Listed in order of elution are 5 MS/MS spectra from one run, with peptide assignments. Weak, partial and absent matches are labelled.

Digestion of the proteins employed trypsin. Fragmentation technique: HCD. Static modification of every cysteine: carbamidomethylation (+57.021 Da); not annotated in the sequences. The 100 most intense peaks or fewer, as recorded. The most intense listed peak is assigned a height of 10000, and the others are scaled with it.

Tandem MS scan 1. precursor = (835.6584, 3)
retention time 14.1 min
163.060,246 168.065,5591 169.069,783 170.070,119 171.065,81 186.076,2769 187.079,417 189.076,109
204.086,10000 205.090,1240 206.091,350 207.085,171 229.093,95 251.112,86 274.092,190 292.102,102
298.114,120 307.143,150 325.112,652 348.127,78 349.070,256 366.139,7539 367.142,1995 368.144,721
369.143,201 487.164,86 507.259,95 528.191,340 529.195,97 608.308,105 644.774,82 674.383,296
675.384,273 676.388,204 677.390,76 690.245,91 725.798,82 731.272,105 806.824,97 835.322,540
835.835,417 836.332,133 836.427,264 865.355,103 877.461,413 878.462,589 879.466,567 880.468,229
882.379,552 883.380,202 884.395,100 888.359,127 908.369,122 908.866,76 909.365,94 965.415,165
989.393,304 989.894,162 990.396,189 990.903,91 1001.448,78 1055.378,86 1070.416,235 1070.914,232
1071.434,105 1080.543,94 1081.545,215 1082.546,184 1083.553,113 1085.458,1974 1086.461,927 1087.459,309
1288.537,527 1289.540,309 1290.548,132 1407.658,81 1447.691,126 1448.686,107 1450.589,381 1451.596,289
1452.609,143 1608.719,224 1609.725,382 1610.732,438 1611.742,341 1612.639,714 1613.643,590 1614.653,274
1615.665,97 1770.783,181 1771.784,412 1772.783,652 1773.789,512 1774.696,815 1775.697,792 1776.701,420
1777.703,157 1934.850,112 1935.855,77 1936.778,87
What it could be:
1. CNTSLCK with an N-glycan of about 1623 Da, composition not settled (0.90)
Annotation: {"307.143": "y2", "608.308": "y5", "168.065": "oxonium HexNAc-2H2O", "186.076": "oxonium HexNAc-H2O", "204.086": "oxonium HexNAc", "366.139": "oxonium HexHexNAc", "528.191": "oxonium Hex2HexNAc", "882.379": "Y0", "1085.458": "Y1", "1288.537": "Y2", "1450.589": "Y3", "1612.639": "Y4", "1774.696": "Y5", "169.069": "oxonium HexNAc-2H2O iso1", "170.070": "oxonium HexNAc-2H2O iso2", "187.079": "oxonium HexNAc-H2O iso1", "205.090": "oxonium HexNAc iso1", "206.091": "oxonium HexNAc iso2", "367.142": "oxonium HexHexNAc iso1", "368.144": "oxonium HexHexNAc iso2", "369.143": "oxonium HexHexNAc iso3", "529.195": "oxonium Hex2HexNAc iso1", "883.380": "Y0 iso1", "1086.461": "Y1 iso1", "1087.459": "Y1 iso2", "1289.540": "Y2 iso1", "1290.548": "Y2 iso2", "1451.596": "Y3 iso1", "1452.609": "Y3 iso2", "1613.643": "Y4 iso1", "1614.653": "Y4 iso2", "1615.665": "Y4 iso3", "1775.697": "Y5 iso1", "1776.701": "Y5 iso2", "1777.703": "Y5 iso3"}

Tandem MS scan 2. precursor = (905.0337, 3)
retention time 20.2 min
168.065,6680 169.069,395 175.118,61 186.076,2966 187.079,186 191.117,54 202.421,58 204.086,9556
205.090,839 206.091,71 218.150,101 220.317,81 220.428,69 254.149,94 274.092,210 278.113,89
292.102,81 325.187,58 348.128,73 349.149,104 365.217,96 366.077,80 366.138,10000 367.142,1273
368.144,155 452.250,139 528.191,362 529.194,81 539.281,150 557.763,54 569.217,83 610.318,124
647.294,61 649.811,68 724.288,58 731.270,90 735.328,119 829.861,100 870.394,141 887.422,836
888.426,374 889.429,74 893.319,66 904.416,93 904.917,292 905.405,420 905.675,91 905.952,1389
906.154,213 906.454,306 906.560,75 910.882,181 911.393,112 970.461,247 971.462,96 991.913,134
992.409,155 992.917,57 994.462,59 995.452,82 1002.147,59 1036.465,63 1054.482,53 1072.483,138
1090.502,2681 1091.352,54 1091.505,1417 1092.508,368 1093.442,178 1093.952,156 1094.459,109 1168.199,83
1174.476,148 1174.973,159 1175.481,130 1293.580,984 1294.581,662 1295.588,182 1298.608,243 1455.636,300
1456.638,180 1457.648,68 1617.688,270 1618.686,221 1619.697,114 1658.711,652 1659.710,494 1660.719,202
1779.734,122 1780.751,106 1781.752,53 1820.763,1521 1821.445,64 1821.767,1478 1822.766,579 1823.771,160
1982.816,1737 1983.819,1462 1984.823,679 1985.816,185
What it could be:
1. YN[Glycan:HexNAc5Hex5]ASSFAK (0.90)
Error: -0.1 ppm; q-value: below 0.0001; Residues the ladder does not order: Y1-N2, S5-F6, A7-K8
Annotation: {"218.150": "y2", "452.250": "y4", "539.281": "y5", "610.318": "y6", "349.149": "b3", "168.065": "oxonium HexNAc-2H2O", "186.076": "oxonium HexNAc-H2O", "204.086": "oxonium HexNAc", "366.138": "oxonium HexHexNAc", "528.191": "oxonium Hex2HexNAc", "887.422": "Y0", "1090.502": "Y1", "1293.580": "Y2", "1455.636": "Y3", "1617.688": "Y4", "1779.734": "Y5", "169.069": "oxonium HexNAc-2H2O iso1", "187.079": "oxonium HexNAc-H2O iso1", "205.090": "oxonium HexNAc iso1", "206.091": "oxonium HexNAc iso2", "367.142": "oxonium HexHexNAc iso1", "368.144": "oxonium HexHexNAc iso2", "529.194": "oxonium Hex2HexNAc iso1", "888.426": "Y0 iso1", "889.429": "Y0 iso2", "1091.505": "Y1 iso1", "1092.508": "Y1 iso2", "1294.581": "Y2 iso1", "1295.588": "Y2 iso2", "1456.638": "Y3 iso1", "1457.648": "Y3 iso2", "1618.686": "Y4 iso1", "1619.697": "Y4 iso2", "1780.751": "Y5 iso1", "1781.752": "Y5 iso2"}

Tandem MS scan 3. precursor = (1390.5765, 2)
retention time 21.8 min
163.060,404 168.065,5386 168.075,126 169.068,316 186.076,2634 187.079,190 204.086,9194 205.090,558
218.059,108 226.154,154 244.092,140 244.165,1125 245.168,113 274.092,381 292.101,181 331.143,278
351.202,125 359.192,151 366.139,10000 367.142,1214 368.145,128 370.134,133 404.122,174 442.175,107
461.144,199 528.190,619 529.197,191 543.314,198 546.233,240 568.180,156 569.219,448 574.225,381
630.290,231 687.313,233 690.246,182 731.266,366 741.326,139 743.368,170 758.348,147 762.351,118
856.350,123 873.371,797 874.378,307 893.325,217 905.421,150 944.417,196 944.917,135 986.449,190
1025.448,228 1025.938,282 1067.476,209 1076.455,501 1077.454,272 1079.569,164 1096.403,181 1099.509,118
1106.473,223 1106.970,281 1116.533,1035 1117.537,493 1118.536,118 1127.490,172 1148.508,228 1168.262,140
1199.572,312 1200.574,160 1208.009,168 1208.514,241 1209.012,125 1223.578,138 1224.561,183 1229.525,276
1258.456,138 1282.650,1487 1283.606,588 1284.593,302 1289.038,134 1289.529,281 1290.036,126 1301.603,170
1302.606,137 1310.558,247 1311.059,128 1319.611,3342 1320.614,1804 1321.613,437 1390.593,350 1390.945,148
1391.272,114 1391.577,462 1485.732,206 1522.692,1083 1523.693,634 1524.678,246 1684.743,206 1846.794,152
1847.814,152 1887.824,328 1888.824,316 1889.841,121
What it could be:
1. NECGILADPK, glycosylated (about 1664 Da of glycan, composition uncertain) (0.90)
Annotation: {"244.165": "y2", "359.192": "y3", "543.314": "y5", "244.092": "b2", "404.122": "b3", "461.144": "b4", "574.225": "b5", "687.313": "b6", "758.348": "b7", "873.371": "b8", "226.154": "y2-H2O", "741.326": "b7-NH3", "856.350": "b8-NH3", "546.233": "a5", "168.065": "oxonium HexNAc-2H2O", "186.076": "oxonium HexNAc-H2O", "204.086": "oxonium HexNAc", "366.139": "oxonium HexHexNAc", "528.190": "oxonium Hex2HexNAc", "1116.533": "Y0", "1319.611": "Y1", "1522.692": "Y2", "1684.743": "Y3", "1846.794": "Y4", "218.059": "CG internal", "331.143": "CGI internal", "169.068": "oxonium HexNAc-2H2O iso1", "187.079": "oxonium HexNAc-H2O iso1", "205.090": "oxonium HexNAc iso1", "245.168": "y2 iso1", "367.142": "oxonium HexHexNAc iso1", "368.145": "oxonium HexHexNAc iso2", "529.197": "oxonium Hex2HexNAc iso1", "874.378": "b8 iso1", "1117.537": "Y0 iso1", "1118.536": "Y0 iso2", "1320.614": "Y1 iso1", "1321.613": "Y1 iso2", "1523.693": "Y2 iso1"}

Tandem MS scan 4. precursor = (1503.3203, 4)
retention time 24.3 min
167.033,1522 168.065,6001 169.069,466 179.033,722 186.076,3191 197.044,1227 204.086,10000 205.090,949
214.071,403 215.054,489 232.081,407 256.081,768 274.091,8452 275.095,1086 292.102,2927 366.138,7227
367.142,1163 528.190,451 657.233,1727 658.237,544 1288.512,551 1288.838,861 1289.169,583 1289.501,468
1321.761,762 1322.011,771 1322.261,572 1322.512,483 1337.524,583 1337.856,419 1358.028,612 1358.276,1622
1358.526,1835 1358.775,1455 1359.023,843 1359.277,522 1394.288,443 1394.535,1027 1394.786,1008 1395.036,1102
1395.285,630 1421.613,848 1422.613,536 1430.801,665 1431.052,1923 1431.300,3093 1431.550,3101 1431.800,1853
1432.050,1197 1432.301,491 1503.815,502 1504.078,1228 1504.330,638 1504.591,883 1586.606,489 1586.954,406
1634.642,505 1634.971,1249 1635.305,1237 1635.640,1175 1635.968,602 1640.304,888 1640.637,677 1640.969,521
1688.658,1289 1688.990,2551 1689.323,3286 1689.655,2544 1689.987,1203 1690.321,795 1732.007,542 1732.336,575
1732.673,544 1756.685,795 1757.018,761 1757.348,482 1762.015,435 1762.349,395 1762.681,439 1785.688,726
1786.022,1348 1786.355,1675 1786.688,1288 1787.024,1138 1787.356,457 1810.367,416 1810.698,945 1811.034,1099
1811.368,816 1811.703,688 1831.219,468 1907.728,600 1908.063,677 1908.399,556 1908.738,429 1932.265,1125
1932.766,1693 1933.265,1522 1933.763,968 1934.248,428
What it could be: unknown

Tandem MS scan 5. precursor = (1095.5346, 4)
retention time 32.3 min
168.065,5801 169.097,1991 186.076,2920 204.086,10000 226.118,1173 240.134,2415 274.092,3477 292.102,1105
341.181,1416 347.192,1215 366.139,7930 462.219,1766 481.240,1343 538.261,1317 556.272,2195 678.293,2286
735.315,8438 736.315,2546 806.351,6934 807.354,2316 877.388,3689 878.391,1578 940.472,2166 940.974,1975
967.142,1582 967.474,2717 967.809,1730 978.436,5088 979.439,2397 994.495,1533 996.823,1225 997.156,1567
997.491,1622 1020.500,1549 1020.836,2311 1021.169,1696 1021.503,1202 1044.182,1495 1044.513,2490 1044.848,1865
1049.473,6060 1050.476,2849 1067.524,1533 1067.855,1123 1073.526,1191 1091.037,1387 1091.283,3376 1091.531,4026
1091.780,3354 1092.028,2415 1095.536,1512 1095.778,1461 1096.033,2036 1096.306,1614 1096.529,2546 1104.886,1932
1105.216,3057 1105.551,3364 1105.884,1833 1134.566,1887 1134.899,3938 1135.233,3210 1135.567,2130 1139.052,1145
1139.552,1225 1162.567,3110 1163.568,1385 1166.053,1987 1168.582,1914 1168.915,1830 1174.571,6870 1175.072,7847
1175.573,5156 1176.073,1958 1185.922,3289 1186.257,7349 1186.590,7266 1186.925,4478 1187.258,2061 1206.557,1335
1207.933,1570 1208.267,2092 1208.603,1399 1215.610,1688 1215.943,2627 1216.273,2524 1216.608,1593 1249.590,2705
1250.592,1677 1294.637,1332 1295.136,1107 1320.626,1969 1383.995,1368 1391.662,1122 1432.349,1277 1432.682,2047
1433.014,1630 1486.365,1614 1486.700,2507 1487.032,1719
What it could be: no peptide assigned